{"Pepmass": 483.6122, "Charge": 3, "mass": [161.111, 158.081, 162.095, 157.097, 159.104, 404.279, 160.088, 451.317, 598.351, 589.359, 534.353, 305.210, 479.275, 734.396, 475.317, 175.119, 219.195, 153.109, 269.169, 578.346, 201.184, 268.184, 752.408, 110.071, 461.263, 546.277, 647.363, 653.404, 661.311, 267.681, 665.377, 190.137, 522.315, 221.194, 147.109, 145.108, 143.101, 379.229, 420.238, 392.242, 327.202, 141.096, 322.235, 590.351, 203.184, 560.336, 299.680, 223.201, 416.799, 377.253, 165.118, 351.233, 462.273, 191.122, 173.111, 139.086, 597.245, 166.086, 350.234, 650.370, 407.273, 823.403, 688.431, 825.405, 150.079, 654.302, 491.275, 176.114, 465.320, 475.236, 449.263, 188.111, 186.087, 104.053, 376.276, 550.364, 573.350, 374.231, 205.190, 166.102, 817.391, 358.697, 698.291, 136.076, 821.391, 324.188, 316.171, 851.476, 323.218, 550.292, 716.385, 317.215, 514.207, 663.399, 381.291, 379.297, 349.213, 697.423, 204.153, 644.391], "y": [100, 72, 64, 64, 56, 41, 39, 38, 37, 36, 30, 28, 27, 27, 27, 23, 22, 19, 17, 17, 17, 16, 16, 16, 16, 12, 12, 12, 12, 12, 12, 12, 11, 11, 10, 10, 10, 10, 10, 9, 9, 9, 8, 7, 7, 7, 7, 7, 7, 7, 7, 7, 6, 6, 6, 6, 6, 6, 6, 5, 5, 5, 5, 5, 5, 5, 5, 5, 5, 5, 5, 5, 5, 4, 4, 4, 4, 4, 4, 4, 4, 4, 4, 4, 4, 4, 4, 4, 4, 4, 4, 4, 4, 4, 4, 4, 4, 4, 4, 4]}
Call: [+304.2054]-SSVSSVM[+15.9949]K[+304.2054] (near certain)
Modifications: an iTRAQ 8-plex tag on the N-terminus, oxidation on M7 and an iTRAQ 8-plex tag on K8
Theoretical neutral mass: 1447.8166 Da
Precursor mass error: -1.3 ppm
Intensity explained: 24%
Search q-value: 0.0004
Taxon: Phaeodactylum tricornutum
Order not fixed by the main ion series: none
Peak labels:
- Imm-M, 104.053
- y2-CH4SO²⁺, 267.681
- y2²⁺, 299.680
- cleaved tag, 305.210
- y3-CH4SO²⁺, 317.215
- y6³⁺, 324.188
- y3²⁺, 349.213
- b1, 392.242
- y1, 451.317
- b2-H2O, 461.263
- b2, 479.275
- y2-CH4SO, 534.353
- b3-H2O, 560.336
- b3, 578.346
- y2, 598.351
- b4-H2O, 647.363
- b4, 665.377
- y3, 697.423
- b5-H2O, 734.396
- b5, 752.408
- b6, 851.476

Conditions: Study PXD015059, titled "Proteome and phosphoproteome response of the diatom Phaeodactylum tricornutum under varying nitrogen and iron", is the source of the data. Species of origin: Phaeodactylum tricornutum. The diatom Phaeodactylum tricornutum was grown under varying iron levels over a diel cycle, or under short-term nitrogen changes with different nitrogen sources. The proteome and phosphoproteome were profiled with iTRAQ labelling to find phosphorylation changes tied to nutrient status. Recorded for this sample: material: cells. The protease here was trypsin. Tandem mass spectra were obtained on LTQ Orbitrap Velos.